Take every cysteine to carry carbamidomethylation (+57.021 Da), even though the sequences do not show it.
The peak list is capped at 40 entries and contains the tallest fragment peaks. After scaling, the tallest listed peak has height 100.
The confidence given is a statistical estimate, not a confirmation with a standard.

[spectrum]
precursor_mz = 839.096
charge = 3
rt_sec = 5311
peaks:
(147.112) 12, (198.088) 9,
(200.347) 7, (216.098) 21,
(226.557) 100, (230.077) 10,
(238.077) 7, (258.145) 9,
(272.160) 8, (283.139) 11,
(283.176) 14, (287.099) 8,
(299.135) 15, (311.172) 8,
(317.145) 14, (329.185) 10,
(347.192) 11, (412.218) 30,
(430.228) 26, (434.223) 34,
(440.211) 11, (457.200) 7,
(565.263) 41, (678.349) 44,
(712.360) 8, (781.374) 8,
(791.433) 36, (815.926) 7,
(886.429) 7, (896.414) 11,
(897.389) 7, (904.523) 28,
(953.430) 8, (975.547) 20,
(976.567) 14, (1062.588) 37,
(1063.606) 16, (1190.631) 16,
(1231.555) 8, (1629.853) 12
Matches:
1) GGTITPANSSPLNDGASALILMSAEK (99%)
Modified residues: none
Chemical formula: C106H179N29O39S
Matched intensity: 67%
Cleavages seen: 15 of 25
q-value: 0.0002
Observed mass: 2514.266 Da
Residues the ladder does not order: G1-T3, P6-N8, P11-D14, G15-A16, A24-E25
Ions assigned: {"147.112": "y1+", "198.088": "b3-H2O+", "216.098": "b3+", "230.077": "int ND", "258.145": "y2-H2O+", "272.160": "int GTI", "283.139": "y5++", "287.099": "int NDG", "311.172": "b4-H2O+", "329.185": "b4+", "347.192": "y3+", "412.218": "b5-H2O+", "430.228": "b5+", "434.223": "y4+", "440.211": "int PLND", "565.263": "y5+", "678.349": "y6+", "712.360": "b8+", "781.374": "b9-H2O+", "791.433": "y7+", "886.429": "b10+", "904.523": "y8+", "975.547": "y9+", "1062.588": "y10+", "1190.631": "y12+", "1629.853": "y16+"}

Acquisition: Source species: Fomitopsis pinicola. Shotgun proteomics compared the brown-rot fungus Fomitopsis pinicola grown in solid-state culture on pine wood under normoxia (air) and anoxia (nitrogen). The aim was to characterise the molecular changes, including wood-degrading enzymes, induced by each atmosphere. Cleavage enzyme: trypsin. Instrument: Orbitrap Exploris 480.